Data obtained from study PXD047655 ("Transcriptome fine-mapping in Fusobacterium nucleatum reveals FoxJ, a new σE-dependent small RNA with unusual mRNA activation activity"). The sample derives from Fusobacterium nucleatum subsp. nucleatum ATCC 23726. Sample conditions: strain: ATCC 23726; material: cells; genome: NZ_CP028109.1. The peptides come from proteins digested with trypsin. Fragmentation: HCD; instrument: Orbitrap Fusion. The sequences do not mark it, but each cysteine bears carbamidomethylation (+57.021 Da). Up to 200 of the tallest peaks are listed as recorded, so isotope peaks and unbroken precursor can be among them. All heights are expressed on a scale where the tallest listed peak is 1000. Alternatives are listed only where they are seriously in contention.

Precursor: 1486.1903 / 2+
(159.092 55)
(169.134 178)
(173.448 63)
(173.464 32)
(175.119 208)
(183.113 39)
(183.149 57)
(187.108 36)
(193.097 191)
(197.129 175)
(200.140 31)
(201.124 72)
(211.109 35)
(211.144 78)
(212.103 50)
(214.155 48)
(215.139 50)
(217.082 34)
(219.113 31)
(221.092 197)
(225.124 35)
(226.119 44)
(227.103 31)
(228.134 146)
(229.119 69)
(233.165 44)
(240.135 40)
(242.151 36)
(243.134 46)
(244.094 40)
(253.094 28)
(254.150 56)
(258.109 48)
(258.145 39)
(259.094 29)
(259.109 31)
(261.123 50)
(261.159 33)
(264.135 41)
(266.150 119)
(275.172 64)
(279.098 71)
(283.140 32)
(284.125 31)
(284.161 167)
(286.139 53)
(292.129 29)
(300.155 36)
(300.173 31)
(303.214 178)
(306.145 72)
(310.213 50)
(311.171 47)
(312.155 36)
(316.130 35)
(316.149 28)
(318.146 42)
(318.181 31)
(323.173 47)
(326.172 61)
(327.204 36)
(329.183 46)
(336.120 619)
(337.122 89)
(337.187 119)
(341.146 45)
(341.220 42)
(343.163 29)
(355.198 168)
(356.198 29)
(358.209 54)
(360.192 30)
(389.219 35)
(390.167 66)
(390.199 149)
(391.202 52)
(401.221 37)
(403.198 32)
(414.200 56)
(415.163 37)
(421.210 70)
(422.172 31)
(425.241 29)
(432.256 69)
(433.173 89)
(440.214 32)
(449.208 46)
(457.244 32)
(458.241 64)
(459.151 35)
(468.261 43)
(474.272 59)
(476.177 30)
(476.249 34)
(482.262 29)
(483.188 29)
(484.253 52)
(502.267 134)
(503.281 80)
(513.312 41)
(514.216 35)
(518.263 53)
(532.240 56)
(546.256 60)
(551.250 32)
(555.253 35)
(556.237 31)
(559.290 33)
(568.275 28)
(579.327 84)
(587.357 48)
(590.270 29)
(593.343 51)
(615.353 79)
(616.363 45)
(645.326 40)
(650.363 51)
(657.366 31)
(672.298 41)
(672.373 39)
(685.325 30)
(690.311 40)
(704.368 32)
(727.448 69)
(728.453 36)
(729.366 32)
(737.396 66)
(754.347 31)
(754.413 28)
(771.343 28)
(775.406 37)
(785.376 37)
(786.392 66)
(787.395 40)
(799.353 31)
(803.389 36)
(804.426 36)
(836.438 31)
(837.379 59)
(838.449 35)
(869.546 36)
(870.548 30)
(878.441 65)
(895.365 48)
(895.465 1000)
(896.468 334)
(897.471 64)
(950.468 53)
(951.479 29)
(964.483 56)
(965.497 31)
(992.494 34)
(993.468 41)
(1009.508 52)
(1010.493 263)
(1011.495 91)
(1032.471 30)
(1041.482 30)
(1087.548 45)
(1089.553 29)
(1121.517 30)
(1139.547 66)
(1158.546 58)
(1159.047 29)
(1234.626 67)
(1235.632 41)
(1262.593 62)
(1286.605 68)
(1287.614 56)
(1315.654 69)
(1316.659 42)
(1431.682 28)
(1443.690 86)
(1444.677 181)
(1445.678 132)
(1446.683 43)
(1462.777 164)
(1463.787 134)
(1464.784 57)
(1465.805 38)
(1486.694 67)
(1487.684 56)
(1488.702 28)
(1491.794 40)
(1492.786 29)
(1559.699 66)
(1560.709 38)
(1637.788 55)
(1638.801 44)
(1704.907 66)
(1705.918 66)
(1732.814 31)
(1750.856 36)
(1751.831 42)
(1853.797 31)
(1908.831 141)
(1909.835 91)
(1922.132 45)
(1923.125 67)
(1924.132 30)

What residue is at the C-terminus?
Arginine (R).

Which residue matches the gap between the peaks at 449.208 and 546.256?
Gap of 97.048 observed, consistent with residue mass 97.053 for proline (P).

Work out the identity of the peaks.
169.134 [internal PV-CO]; 175.119 [y1]; 183.149 [internal LP-CO]; 187.108 [internal VS]; 193.097 [a2]; 197.129 [internal PV]; 201.124 [internal DL-CO]; 211.144 [internal LP]; 219.113 [internal AF]; 221.092 [b2]; 229.119 [internal DL]; 233.165 [internal FL-CO]; 240.135 [internal EK-H2O]; 258.145 [internal EK]; 261.159 [internal FL]; 266.150 [internal PVS-H2O]; 279.098 [internal YD]; 284.161 [internal PVS]; 303.214 [y2]; 306.145 [internal SAF]; 310.213 [internal LPV]; 318.181 [internal FLG]; 326.172 [internal DLP]; 336.120 [b3]; 337.122 [b3 13C]; 355.198 [internal PVSA]; 356.198 [internal PVSA 13C]; 389.219 [internal AFLG]; 421.210 [a4]; 425.241 [internal DLPV]; 432.256 [y3]; 449.208 [b4]; 476.249 [internal AFEK]; 502.267 [internal PVSAF]; 518.263 [a5]; 546.256 [b5]; 579.327 [y4]; 615.353 [internal PVSAFL]; 645.326 [b6]; 650.363 [y5]; 737.396 [y6]; 771.343 [y14-H2O 2+]; 803.389 [b8]; 838.449 [y7]; 878.441 [y8-NH3]; 895.465 [y8]; 896.468 [y8 13C]; 897.471 [y8 13C2]; 950.468 [b9]; 951.479 [b9 13C]; 993.468 [y9-NH3]; 1010.493 [y9]; 1011.495 [y9 13C]; 1121.517 [y10-H2O]; 1286.605 [y11]; 1287.614 [y11 13C]; 1444.677 [y13]; 1445.678 [y13 13C]; 1446.683 [y13 13C2]; 1559.699 [y14]; 1560.709 [y14 13C]; 1908.831 [y17]; 1909.835 [y17 13C]

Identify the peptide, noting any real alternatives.
GYDLPVSAFLGYEDGTFEN(deam)GTSAFEKR [0.99]

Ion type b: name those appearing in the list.
b2, b3, b4, b5, b6, b8 and b9.